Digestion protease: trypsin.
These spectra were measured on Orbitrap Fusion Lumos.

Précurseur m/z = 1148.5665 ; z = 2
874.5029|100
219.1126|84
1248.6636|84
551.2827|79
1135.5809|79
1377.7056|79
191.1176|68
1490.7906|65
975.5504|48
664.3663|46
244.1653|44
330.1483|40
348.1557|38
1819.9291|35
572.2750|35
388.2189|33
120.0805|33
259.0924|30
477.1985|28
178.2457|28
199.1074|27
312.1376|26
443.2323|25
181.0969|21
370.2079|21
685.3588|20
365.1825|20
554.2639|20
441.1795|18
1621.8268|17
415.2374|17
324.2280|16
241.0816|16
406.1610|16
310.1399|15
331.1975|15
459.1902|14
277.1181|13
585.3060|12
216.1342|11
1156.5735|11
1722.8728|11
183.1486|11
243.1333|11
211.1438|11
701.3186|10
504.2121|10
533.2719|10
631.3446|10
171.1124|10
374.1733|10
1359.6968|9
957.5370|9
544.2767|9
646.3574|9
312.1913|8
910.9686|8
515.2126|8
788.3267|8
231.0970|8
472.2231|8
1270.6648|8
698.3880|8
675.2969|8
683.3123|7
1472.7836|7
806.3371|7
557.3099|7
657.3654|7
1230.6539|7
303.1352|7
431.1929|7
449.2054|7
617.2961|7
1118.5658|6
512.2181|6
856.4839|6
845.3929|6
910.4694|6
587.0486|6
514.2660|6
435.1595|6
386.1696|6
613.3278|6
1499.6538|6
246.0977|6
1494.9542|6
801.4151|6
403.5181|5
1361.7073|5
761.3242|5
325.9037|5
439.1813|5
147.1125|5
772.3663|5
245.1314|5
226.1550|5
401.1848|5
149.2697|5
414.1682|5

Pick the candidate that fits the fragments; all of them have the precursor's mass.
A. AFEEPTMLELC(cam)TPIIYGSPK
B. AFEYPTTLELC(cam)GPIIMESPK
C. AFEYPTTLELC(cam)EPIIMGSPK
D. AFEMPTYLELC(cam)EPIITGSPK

A, AFEEPTMLELC(cam)TPIIYGSPK. b and y ions matched in the spectrum: 21 for A, 5 for B, 6 for C and 7 for D.

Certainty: 99%
Explained peaks:
y1 147.1125
y2 244.1653
y3 331.1975
y4 388.2189
y5 551.2827
y6 664.3663
y8 874.5029
y9 975.5504
y10 1135.5809
y11 1248.6636
y12 1377.7056
y13 1490.7906
y14 1621.8268
y15 1722.8728
y16 1819.9291
y16^2+ 910.4694
b2 219.1126
b3 348.1557
b4 477.1985
b6 675.2969
b7 806.3371
y2-H2O 226.1550
y4-H2O 370.2079
y5-H2O 533.2719
y6-H2O 646.3574
y8-H2O 856.4839
y9-H2O 957.5370
y11-H2O 1230.6539
y12-H2O 1359.6968
y13-H2O 1472.7836
b3-H2O 330.1483
b4-H2O 459.1902
b7-H2O 788.3267
a2 191.1176
a4 449.2054
int. PT-CO 171.1124
int. PT-H2O 181.0969
int. PI-CO 183.1486
int. PT 199.1074
int. PI 211.1438
int. EE-CO 231.0970
int. EE-H2O 241.0816
int. LE 243.1333
int. ML 245.1314
int. EE 259.0924
int. FE 277.1181
int. TPI 312.1913
int. PII 324.2280
int. MLE 374.1733
int. FEE 406.1610
int. PTML 443.2323
int. LC(cam)TP 472.2231
int. ELC(cam)T 504.2121
int. PTMLE 572.2750
int. PIIYGS 631.3446
int. PTMLEL 685.3588
imm(F) 120.0805
y16^2+ isotope 910.9686